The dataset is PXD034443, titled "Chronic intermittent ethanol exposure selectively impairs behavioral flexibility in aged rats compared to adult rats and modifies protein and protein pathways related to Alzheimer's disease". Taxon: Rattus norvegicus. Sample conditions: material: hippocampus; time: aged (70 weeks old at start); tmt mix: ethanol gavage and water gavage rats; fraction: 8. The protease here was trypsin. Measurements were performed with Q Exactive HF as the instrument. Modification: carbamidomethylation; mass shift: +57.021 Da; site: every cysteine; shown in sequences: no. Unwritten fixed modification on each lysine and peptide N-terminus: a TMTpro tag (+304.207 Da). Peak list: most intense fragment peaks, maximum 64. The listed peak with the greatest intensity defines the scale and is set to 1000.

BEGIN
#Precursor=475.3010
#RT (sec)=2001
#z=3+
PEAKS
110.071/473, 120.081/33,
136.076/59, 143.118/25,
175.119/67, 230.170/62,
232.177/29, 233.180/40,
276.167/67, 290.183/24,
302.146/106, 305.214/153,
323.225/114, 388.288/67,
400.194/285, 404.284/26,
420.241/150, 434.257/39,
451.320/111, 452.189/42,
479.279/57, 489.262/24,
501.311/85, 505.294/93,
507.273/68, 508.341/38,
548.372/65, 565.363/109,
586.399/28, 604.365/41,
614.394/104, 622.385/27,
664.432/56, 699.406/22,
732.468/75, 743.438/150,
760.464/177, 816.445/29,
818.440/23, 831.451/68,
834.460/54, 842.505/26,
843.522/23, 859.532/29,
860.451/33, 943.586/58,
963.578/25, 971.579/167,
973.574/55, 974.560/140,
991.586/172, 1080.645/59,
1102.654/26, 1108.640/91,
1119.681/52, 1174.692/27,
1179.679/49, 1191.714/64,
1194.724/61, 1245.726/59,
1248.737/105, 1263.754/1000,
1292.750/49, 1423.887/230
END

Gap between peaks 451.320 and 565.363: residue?
Subtraction gives 114.043, which matches the residue mass of asparagine (N) (114.043).

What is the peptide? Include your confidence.
RGLEVNK
Certainty: very strong, 99%
Other candidates: nothing close

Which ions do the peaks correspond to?
305.214 [cleaved tag]; 451.320 [y1]; 501.311 [b2-NH3]; 565.363 [y2]; 614.394 [b3-NH3]; 664.432 [y3]; 732.468 [a4]; 743.438 [b4-NH3]; 760.464 [b4]; 842.505 [b5-NH3]; 859.532 [b5]; 963.578 [y6]; 973.574 [b6]; 1423.887 [precursor]